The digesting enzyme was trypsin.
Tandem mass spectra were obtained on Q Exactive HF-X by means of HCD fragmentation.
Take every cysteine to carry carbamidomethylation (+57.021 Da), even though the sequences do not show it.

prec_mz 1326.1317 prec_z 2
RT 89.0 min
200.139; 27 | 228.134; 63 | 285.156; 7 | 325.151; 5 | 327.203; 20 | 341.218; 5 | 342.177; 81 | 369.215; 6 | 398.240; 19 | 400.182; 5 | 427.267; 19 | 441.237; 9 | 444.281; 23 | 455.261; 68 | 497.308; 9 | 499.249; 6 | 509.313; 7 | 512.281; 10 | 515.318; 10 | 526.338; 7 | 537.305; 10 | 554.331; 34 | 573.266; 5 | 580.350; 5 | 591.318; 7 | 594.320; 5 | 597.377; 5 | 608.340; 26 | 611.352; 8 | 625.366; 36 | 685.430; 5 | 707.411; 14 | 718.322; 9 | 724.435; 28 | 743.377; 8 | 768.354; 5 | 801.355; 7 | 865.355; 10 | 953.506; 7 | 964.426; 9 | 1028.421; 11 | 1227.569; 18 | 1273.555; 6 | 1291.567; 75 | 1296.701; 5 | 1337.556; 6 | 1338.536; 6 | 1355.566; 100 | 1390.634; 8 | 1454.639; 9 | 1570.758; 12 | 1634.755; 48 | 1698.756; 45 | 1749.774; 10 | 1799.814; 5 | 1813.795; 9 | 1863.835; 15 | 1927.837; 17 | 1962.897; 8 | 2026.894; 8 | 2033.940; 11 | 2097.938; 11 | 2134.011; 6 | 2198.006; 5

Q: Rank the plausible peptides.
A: NINIVAVNDPFVPTEYM[Oxidation]NYM[Oxidation]FK, probability 0.99

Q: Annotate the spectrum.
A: y5+ 718.322; y6+ 865.355; y7+ 1028.421; y10+ 1355.566; y11+ 1454.639; y12++ 801.355; y13+ 1698.756; y14+ 1813.795; y15+ 1927.837; y16+ 2026.894; y17+ 2097.938; b2+ 228.134; b3+ 342.177; b4+ 455.261; b5+ 554.331; b6+ 625.366; b7+ 724.435; b9+ 953.506; b12+ 1296.701; y7-CH4SO+ 964.426; y10-CH4SO+ 1291.567; y10-H2O+ 1337.556; y10-NH3+ 1338.536; y11-CH4SO+ 1390.634; y13-CH4SO+ 1634.755; y14-CH4SO+ 1749.774; y15-CH4SO+ 1863.835; y16-CH4SO+ 1962.897; y17-CH4SO+ 2033.940; b3-NH3+ 325.151; b5-NH3+ 537.305; b6-NH3+ 608.340; b7-NH3+ 707.411; a2+ 200.139; a4+ 427.267; a5+ 526.338; a6+ 597.377; AVN internal 285.156; NIV internal 327.203; INI internal 341.218; NIVA internal 398.240; AVND internal 400.182

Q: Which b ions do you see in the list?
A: b2, b3, b4, b5, b6, b7, b9 and b12.

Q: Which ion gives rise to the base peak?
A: The ion observed at m/z 1355.566 is y10+. It represents the last 10 residues (PTEYMNYMFK), charge 1+.